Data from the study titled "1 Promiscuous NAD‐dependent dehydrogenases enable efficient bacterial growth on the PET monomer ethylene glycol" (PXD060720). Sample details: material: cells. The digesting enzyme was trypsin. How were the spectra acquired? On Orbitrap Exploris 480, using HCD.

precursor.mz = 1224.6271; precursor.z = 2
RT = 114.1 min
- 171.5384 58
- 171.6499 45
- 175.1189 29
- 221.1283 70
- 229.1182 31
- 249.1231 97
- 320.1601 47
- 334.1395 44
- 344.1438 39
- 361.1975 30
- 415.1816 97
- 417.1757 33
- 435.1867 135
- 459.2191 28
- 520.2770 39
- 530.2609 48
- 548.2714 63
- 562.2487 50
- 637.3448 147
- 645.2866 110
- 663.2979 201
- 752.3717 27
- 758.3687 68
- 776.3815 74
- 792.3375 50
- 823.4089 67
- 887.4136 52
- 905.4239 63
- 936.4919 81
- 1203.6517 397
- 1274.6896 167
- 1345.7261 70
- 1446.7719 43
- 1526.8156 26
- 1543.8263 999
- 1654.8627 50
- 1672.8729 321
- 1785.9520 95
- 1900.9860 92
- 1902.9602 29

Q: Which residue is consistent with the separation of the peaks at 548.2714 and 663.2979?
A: Gap: 115.0265 | Match: aspartate (D) | Residue mass: 115.0269

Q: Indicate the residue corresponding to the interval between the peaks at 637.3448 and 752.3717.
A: Observed difference: 115.0269. Matching residue: aspartate (D). Residue mass: 115.0269.

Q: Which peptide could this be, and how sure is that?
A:
- TFADLDIEPTAAPAVIADYLWR	firm

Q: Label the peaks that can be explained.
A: 175.1189 y1, 221.1283 a2, 229.1182 internal DL, 249.1231 b2, 320.1601 b3, 334.1395 internal FAD, 344.1438 internal DLD, 361.1975 y2, 415.1816 internal ADLD, 417.1757 b4-H2O, 435.1867 b4, 520.2770 a5, 530.2609 b5-H2O, 548.2714 b5, 637.3448 y4, 645.2866 b6-H2O, 663.2979 b6, 752.3717 y5, 758.3687 b7-H2O, 776.3815 b7, 823.4089 y6, 887.4136 b8-H2O, 905.4239 b8, 936.4919 y7, 1203.6517 y10, 1274.6896 y11, 1345.7261 y12, 1446.7719 y13, 1543.8263 y14, 1654.8627 y15-H2O, 1672.8729 y15, 1785.9520 y16, 1900.9860 y17

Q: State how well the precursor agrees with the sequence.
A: Calculation gives m/z 1224.6259, hence an error of +1.0 ppm.

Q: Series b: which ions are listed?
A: b2, b3, b4, b5, b6, b7 and b8.

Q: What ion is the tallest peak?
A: The signal at m/z 1543.8263 corresponds to y14, namely the last 14 residues (PTAAPAVIADYLWR), charge 1+.

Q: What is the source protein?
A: NAD-dependent epimerase/dehydratase (Pden_0492, A1AZB0), residues 289 to 310.